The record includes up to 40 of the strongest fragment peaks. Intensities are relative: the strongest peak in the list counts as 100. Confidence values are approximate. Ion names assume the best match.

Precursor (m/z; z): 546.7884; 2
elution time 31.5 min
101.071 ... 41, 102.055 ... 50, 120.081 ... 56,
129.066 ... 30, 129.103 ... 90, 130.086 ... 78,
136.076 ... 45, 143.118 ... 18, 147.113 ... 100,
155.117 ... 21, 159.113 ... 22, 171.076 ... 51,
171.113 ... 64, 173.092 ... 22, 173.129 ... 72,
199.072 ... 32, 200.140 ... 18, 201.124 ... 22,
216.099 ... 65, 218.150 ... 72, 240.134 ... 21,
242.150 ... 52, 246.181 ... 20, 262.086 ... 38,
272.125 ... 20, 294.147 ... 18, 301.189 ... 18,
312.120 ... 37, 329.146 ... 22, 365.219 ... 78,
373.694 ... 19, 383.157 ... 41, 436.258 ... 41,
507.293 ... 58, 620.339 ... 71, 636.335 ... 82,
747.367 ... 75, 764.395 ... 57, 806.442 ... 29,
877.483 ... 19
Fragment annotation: y1 +K 147.11, y2 +A 218.15, y3 +F 365.22, y4 +A 436.26, y5 +A 507.29, y6 +E 636.34, y7 +Q 764.40, y8 +L 877.48, b2 +AG 129.07, b3 +S 216.10, y1-H2O 129.10, y1-NH3 130.09, y2-H2O 200.14, y2-NH3 201.12, y7-NH3 747.37, y7-H2O 2+ 373.69, a2 101.07, internal LQ 242.15, internal EAA 272.13, internal QEA 329.15, Imm-E 102.06, Imm-F 120.08
Rank 1: AGSLQEAAFAK (confident)
Modifications: none
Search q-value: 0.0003
Protein: Uncharacterized protein (TPE_0320, S6A2M9)

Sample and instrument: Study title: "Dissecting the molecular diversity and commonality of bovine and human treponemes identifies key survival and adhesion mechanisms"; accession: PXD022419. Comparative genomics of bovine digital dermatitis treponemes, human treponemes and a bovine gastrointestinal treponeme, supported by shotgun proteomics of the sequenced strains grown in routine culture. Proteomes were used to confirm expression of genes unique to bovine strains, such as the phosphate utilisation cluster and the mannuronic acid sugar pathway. Experimental condition: organism: Treponema pedis; material: cell pellet. Protease: trypsin. Acquired on Q Exactive.